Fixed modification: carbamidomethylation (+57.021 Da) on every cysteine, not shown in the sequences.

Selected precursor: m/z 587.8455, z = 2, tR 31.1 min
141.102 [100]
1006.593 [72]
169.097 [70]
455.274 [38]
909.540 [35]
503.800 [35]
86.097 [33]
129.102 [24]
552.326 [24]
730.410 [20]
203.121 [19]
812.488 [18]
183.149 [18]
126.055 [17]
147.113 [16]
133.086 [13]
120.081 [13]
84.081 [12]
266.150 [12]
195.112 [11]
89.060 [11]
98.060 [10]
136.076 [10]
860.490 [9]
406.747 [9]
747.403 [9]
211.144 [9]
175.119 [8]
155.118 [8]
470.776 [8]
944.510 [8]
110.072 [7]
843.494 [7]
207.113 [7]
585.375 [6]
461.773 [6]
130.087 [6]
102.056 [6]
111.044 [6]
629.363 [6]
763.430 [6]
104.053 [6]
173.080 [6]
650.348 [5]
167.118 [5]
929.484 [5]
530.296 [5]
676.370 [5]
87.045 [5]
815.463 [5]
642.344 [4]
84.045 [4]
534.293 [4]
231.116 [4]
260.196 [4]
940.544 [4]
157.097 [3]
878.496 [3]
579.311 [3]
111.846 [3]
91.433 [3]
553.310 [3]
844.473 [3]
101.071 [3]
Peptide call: APPPPLEAAALK
Reliability: 0.99
Also possible: nothing close
Mods: none | Calculated monoisotopic mass: 1173.6758 Da | Intensity explained: 66% | Bond coverage: 6 of 11 | Taxon: Mus musculus | Cleavage: one end was not made by the enzyme
Fragment ions:
141.102 [100] = a2
1006.593 [72] = y10
169.097 [70] = b2
455.274 [38] = y9 2+
909.540 [35] = y9
503.800 [35] = y10 2+
86.097 [33] = imm(L/I)
129.102 [24] = y1-H2O
552.326 [24] = y11 2+
730.410 [20] = unassigned
203.121 [19] = unassigned
812.488 [18] = y8
183.149 [18] = int. PL-CO
126.055 [17] = unassigned
147.113 [16] = y1
133.086 [13] = unassigned
120.081 [13] = unassigned
84.081 [12] = imm(K-NH3)
266.150 [12] = b3
195.112 [11] = int. PP
89.060 [11] = unassigned
98.060 [10] = unassigned
136.076 [10] = unassigned
860.490 [9] = unassigned
406.747 [9] = y8 2+
747.403 [9] = unassigned
211.144 [9] = int. PL
175.119 [8] = unassigned
155.118 [8] = unassigned
470.776 [8] = unassigned
944.510 [8] = unassigned
110.072 [7] = unassigned
843.494 [7] = unassigned
207.113 [7] = unassigned
585.375 [6] = unassigned
461.773 [6] = unassigned
130.087 [6] = y1-NH3
102.056 [6] = imm(E)
111.044 [6] = unassigned
629.363 [6] = unassigned
763.430 [6] = unassigned
104.053 [6] = unassigned
173.080 [6] = unassigned
650.348 [5] = unassigned
167.118 [5] = int. PP-CO
929.484 [5] = unassigned
530.296 [5] = unassigned
676.370 [5] = unassigned
87.045 [5] = unassigned
815.463 [5] = unassigned
642.344 [4] = unassigned
84.045 [4] = imm(E-H2O)
534.293 [4] = int. PPPLE
231.116 [4] = unassigned
260.196 [4] = y2
940.544 [4] = unassigned
157.097 [3] = unassigned
878.496 [3] = unassigned
579.311 [3] = int. PPLEAA
111.846 [3] = unassigned
91.433 [3] = unassigned
553.310 [3] = unassigned
844.473 [3] = unassigned
101.071 [3] = unassigned

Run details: Material from Mus musculus was analysed. Sample conditions: strain: B16F10; material: cells; genotype: stable expression of TurboID-MFN2; extract: streptavidin pull-down of biotinylated proteins. The protein sample was treated with trypsin for digestion. The instrument was Q Exactive, and the fragmentation method was HCD.